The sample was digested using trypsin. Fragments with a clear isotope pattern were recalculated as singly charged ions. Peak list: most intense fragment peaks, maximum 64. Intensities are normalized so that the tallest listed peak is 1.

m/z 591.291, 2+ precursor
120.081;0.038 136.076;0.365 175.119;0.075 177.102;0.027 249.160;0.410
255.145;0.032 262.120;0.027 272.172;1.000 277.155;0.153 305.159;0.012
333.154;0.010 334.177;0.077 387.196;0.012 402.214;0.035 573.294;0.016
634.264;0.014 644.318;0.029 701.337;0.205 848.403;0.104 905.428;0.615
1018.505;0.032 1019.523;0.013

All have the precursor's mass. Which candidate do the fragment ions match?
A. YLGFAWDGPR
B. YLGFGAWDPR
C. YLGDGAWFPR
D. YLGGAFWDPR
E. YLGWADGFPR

Answer B: YLGFGAWDPR. A count of matched b and y ions gives 8 for A, 10 for B, 7 for C, 8 for D and 7 for E.

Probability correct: 99%
Explained peaks:
272.17: y2
905.43: y8
249.16: a2
136.08: Imm-Y
701.34: y6
277.16: b2
848.40: y7
334.18: b3
175.12: y1
120.08: Imm-F
255.15: y2-NH3
1018.51: y9
644.32: y5
262.12: int GFG
387.20: y3
333.15: int GFGA